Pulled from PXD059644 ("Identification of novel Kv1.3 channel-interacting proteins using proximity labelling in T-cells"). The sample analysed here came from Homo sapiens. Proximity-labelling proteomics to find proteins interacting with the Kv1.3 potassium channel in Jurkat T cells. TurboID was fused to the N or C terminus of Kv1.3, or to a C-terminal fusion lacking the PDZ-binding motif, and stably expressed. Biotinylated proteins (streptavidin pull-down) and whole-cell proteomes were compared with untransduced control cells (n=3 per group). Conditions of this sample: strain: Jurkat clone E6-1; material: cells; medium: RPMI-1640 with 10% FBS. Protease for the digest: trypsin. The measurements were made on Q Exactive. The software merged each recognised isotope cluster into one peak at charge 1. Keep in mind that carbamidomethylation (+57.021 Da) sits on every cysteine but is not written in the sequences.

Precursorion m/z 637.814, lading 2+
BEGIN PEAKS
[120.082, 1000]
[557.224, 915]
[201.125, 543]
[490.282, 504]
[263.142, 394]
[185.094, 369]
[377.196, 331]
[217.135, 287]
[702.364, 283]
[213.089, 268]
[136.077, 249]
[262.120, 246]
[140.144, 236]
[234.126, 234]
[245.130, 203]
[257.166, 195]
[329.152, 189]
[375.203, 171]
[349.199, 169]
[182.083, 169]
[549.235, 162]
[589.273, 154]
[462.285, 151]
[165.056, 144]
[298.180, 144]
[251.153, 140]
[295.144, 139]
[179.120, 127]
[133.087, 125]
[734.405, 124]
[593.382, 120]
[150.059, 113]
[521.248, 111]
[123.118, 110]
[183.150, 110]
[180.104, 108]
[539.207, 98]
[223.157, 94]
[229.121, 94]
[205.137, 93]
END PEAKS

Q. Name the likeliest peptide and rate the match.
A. PDPAAHLPFFY - high

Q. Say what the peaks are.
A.
| m/z | ion |
|---|---|
| 182.083 | y1 |
| 329.152 | y2 |
| 213.089 | b2 |
| 589.273 | b6 |
| 295.144 | b6^2 |
| 702.364 | b7 |
| 185.094 | a2 |
| 377.196 | int(PAAH) |
| 490.282 | int(PAAHL) |
| 120.082 | immonium F |
| 136.077 | immonium Y |